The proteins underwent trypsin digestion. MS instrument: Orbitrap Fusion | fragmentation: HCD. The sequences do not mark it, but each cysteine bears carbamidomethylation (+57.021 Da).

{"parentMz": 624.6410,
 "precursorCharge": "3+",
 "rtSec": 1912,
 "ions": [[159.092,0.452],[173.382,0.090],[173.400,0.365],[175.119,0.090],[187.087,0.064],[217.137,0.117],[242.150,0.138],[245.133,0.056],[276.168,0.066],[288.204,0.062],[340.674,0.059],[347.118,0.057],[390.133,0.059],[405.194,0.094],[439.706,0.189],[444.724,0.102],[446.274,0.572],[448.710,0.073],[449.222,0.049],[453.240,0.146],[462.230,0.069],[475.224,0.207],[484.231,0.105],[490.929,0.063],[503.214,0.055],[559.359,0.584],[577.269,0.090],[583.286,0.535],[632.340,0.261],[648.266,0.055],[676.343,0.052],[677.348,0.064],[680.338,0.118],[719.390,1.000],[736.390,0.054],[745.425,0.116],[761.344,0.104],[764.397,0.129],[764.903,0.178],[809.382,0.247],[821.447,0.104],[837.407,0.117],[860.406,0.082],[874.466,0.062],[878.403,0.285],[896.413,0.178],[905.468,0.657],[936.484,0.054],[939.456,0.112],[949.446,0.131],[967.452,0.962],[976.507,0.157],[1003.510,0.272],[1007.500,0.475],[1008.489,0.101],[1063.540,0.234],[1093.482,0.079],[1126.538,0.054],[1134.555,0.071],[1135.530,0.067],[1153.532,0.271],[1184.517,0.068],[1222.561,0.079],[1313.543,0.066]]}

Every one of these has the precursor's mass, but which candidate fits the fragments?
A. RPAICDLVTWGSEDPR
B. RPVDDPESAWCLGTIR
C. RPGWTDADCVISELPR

Choose B, RPVDDPESAWCLGTIR. Matched b and y ions by option: 1 for A, 20 for B and 1 for C.

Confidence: 0.99
Fragment assignments: y1 175.119, y2 288.204, y4 446.274, y5 559.359, y6 719.390, y7 905.468, y7^2 453.240, y8 976.507, y9 1063.540, b5 583.286, b6 680.338, b6^2 340.674, b7 809.382, b7^2 405.194, b8 896.413, b8^2 448.710, b9 967.452, b9^2 484.231, b10 1153.532, b10^2 577.269, y7-NH3^2 444.724, b8-H2O 878.403, b8-H2O^2 439.706, b9-H2O 949.446, b9-H2O^2 475.224, b10-H2O 1135.530, a9 939.456, internal WC 347.118, imm(W) 159.092